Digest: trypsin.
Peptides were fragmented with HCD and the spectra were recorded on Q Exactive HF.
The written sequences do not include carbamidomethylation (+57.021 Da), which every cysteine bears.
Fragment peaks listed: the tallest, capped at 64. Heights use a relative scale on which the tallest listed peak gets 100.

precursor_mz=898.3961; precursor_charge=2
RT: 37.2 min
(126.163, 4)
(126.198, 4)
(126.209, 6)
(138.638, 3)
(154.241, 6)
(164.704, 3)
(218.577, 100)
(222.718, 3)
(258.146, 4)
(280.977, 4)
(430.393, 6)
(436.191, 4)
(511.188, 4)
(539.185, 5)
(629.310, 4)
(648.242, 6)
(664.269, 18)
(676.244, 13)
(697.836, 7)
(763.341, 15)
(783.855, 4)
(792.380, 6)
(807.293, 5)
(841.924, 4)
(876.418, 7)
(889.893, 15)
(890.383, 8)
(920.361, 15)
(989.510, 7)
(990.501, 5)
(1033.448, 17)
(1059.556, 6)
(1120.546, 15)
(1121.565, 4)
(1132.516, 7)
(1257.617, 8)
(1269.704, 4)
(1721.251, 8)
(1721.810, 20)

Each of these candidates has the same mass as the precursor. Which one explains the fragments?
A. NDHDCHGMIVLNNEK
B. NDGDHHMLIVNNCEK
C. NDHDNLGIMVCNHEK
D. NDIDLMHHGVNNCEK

Answer: B (NDGDHHMLIVNNCEK). For the b and y ions, the match counts are 1 for A, 16 for B, 1 for C and 6 for D.

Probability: 0.99
Peak labels: y5 at 664.269, b9 at 1033.448, y6 at 763.341, prec-NH3^2 at 889.893, b8 at 920.361, y9 at 1120.546, b6 at 676.244, y10 at 1257.617, y11^2 at 697.836, y8 at 989.510, y7 at 876.418, b10 at 1132.516, b7 at 807.293, b5 at 539.185, y13^2 at 783.855, y3 at 436.191, a5 at 511.188, y2-H2O at 258.146, y10^2 at 629.310